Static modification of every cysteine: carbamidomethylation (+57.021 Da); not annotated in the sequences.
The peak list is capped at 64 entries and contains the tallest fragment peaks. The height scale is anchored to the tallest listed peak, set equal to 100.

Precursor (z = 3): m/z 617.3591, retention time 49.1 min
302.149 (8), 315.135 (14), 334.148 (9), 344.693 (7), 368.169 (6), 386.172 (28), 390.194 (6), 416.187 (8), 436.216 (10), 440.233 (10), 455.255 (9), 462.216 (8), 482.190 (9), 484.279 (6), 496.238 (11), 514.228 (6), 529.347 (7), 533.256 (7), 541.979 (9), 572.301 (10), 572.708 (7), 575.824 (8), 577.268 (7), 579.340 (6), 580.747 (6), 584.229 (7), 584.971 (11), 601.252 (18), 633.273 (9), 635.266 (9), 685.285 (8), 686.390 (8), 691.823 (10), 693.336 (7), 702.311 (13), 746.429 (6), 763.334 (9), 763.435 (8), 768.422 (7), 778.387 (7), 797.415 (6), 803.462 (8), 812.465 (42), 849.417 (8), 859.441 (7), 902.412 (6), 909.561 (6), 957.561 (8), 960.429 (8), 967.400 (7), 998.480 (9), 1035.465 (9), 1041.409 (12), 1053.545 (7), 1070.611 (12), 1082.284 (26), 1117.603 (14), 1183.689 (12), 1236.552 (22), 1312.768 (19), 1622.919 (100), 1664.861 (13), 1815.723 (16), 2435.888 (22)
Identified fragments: 529.347 = y5; 1070.611 = y10; 1183.689 = y11 +L; 763.435 = y14(2+) +VDK; 1622.919 = y15 +P; 579.340 = y16(3+) +I; 803.462 = y15-NH3(2+)
First choice: NIPVDKLNEIANGLLAR
ID confidence: 90%
Formula: C81H140N24O25
Calculated monoisotopic mass: 1849.0421 Da
Precursor error: +7.2 ppm
Bonds covered: 6 of 16
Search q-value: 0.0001
From protein: Protease-4 (SAMN05444388_101194, A0A1M5G010)
Protein positions: 227-243
Taxon: Flavobacterium johnsoniae
Measured neutral mass: 1849.055 Da
Residues the ladder does not order: V4-K6, N8-N12, G13-R17

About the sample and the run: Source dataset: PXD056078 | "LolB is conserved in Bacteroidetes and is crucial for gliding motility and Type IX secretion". The material is from Flavobacterium johnsoniae. Proteolysis: trypsin. Acquisition instrument: timsTOF Pro.